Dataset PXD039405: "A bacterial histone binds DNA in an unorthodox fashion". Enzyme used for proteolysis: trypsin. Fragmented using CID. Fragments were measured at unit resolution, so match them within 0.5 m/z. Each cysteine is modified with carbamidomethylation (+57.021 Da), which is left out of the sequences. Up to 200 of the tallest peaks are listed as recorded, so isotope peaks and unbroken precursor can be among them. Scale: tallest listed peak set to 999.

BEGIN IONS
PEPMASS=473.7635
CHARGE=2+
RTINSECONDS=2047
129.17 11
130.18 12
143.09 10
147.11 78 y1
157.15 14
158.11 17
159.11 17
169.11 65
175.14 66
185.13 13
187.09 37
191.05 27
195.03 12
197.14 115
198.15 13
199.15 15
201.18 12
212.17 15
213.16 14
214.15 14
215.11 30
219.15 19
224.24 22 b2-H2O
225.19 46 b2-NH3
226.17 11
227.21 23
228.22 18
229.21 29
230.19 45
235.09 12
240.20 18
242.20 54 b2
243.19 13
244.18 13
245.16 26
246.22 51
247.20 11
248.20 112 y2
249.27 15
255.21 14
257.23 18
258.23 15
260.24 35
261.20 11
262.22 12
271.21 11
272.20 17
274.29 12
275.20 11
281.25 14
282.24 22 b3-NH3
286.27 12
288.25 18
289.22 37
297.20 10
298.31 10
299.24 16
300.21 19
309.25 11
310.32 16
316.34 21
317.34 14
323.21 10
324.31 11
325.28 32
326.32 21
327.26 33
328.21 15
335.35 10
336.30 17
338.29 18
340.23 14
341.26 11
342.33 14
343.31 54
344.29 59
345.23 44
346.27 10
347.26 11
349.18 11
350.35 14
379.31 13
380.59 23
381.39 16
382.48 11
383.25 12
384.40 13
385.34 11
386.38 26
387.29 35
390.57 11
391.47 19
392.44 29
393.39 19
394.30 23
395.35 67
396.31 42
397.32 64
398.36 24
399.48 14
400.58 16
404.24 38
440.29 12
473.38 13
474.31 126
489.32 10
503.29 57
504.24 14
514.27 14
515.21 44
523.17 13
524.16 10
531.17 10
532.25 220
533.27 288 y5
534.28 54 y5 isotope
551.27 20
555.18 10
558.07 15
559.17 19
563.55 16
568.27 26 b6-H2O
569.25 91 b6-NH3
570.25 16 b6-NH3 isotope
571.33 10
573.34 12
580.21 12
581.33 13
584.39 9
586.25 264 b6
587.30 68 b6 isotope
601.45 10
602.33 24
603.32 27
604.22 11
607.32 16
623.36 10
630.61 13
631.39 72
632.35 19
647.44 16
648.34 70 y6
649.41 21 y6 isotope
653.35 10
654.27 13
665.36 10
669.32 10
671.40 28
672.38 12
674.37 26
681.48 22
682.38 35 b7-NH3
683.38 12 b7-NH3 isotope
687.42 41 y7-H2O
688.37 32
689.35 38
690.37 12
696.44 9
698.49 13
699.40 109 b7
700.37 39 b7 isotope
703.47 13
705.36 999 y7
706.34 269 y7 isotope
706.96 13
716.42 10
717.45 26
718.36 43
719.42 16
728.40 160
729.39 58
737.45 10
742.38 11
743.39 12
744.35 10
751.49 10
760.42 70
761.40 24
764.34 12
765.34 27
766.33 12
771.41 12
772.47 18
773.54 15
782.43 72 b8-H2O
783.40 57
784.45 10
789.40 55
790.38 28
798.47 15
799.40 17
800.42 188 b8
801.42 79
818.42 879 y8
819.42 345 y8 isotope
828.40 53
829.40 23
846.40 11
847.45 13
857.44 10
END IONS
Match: KLGDGDITK
Certainty: very strong
Other candidates: nothing close
Chemical formula: C40H71N11O15; Monoisotopic mass: 945.5131 Da; Precursor error: -0.7 ppm; Share of listed intensity explained: 50%; Bonds covered: 7 of 8; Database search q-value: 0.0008; Observed mass: 945.512 Da; Stretches of unproven order: G5-D6